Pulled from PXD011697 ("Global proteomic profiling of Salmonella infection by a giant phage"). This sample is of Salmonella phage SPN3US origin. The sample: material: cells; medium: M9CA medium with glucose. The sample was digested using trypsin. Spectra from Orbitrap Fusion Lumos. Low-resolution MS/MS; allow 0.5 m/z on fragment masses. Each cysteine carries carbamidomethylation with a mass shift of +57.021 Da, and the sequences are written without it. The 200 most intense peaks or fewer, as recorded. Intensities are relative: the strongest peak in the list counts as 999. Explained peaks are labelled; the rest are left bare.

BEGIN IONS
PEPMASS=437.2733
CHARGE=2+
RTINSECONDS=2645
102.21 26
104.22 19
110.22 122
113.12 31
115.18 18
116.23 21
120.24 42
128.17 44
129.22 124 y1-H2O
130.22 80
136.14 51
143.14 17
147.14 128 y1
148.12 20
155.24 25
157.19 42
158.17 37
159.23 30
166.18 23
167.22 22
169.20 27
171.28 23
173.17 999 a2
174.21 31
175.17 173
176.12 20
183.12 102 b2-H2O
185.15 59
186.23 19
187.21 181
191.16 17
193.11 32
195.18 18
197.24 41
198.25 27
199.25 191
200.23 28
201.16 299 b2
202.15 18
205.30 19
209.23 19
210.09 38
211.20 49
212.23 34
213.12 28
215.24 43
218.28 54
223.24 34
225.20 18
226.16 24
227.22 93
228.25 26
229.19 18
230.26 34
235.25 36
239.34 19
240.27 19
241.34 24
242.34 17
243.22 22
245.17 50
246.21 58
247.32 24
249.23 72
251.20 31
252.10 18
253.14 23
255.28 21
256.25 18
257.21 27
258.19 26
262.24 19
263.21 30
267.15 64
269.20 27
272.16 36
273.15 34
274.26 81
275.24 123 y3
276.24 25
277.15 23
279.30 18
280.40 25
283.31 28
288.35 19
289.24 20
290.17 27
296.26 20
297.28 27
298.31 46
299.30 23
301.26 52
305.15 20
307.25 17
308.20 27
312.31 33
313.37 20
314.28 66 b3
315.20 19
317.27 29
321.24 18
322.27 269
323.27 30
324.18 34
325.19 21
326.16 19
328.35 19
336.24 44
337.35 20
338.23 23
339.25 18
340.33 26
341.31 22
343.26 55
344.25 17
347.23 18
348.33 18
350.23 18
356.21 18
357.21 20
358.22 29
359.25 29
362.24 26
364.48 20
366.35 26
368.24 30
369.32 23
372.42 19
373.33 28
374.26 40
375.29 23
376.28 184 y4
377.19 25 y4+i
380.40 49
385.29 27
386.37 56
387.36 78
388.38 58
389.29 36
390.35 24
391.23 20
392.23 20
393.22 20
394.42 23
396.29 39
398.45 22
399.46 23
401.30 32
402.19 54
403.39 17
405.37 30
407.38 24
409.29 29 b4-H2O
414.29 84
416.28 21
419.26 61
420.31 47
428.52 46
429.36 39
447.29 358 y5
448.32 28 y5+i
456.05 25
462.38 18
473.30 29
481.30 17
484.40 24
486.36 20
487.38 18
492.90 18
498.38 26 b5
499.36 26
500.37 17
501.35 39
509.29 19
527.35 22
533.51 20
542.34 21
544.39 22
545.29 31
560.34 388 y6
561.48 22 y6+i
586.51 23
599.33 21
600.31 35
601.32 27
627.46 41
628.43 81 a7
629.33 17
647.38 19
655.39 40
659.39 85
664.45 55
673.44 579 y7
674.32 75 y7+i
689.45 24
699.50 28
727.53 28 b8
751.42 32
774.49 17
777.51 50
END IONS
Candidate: SIIIATGAK
How sure: confident
Mods: none; Chemical formula: C39H72N10O12; Precursor mass error: -1.2 ppm; Measured neutral mass: 872.532 Da; Order not fixed by the main ion series: S1-I2, G7-A8